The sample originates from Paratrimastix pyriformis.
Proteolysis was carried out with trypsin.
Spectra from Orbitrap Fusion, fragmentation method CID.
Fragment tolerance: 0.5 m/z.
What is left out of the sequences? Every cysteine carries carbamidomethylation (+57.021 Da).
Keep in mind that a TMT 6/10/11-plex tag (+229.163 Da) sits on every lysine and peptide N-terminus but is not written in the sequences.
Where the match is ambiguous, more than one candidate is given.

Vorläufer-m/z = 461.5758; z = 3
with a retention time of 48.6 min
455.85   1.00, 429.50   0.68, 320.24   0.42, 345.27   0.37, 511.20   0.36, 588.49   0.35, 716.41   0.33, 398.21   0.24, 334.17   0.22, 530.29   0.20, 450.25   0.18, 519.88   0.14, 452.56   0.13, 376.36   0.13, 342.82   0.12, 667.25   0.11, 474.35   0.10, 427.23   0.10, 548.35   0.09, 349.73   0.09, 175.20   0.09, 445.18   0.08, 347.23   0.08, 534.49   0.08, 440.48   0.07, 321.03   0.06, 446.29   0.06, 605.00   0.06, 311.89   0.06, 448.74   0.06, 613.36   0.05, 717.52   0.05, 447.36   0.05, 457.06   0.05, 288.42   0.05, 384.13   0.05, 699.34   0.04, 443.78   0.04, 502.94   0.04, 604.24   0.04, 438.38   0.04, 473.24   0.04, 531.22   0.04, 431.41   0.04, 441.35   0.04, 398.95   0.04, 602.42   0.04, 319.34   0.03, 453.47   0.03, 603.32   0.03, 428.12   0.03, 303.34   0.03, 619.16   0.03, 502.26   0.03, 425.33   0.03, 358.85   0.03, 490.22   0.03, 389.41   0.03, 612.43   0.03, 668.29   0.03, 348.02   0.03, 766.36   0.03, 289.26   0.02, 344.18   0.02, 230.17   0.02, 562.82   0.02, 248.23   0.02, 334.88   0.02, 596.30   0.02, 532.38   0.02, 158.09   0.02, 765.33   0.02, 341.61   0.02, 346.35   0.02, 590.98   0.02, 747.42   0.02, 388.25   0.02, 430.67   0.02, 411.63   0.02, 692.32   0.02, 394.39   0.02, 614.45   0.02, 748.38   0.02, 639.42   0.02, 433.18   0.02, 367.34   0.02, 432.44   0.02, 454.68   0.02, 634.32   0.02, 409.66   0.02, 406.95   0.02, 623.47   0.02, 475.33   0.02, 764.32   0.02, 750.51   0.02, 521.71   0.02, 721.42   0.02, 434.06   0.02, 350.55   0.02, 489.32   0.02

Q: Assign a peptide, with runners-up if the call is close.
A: DQGHQNWLR (99%)

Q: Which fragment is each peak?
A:
ion	m/z
y1	175.20
b4²⁺	334.17
b1	345.27
y8³⁺	347.23
b5²⁺	398.21
y6²⁺	427.23
b2	473.24
y3	474.35
y3 isotope	475.33
y8²⁺	519.88
b3	530.29
b3 isotope	531.22
b7²⁺	548.35
y4	588.49
b4	667.25
b4 isotope	668.29
y5	716.41
y5 isotope	717.52

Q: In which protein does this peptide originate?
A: Transcriptional repressor TCF25 (PAPYR_4218, A0ABQ8UMW5), residues 713 to 721.

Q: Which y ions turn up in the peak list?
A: y1, y3, y4, y5, y6 and y8.

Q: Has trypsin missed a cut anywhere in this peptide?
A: None were missed.

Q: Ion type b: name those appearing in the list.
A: b1, b2, b3, b4, b5 and b7.